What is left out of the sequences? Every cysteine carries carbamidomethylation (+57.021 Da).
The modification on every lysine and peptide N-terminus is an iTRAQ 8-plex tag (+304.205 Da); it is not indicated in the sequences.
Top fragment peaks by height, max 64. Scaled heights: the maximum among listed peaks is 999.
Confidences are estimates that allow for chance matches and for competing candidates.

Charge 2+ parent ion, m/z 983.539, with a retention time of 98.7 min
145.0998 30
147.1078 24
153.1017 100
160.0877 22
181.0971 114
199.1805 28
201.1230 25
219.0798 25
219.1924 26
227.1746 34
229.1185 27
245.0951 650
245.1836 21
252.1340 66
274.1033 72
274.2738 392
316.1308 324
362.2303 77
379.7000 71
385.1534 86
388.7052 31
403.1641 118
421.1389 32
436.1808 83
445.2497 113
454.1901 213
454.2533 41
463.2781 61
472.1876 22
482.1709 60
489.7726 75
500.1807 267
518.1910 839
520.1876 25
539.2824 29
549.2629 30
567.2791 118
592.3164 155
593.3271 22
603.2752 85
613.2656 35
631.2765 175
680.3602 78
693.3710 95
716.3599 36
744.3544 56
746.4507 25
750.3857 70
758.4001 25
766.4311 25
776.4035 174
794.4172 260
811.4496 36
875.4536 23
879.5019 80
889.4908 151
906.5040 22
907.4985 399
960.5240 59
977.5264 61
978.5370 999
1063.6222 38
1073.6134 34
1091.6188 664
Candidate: GTETTLALPM[Oxidation]ASDLLL (0.75) / GTETTLALP[Oxidation]MASDLLL (0.25)
Protein match: Collagen alpha-1(XIV) chain (COL14A1, Q05707)
Position in protein: 436-451
Taxon: Homo sapiens
Ions assigned (best match):
y2-H2O+ 227.1746
y2+ 245.1836
int ASD 274.1033
int PM[Oxidation]A 316.1308
b1+ 362.2303
int PM[Oxidation]AS 403.1641
int M[Oxidation]ASD 421.1389
b2+ 463.2781
int PM[Oxidation]ASD 518.1910
b3+ 592.3164
int PM[Oxidation]ASDL 631.2765
b4+ 693.3710
b5-H2O+ 776.4035
b5+ 794.4172
y8-CH4SO+ 811.4496
y8+ 875.4536
a6+ 879.5019
b6-H2O+ 889.4908
b6+ 907.4985
b7-H2O+ 960.5240
b7+ 978.5370
a8+ 1063.6222
b8-H2O+ 1073.6134
b8+ 1091.6188

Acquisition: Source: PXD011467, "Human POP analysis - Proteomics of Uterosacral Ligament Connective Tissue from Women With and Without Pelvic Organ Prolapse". The biological material was derived from Homo sapiens. Sample conditions: material: uterosacral ligament connective tissue. Protease used: trypsin. MS used: Q Exactive.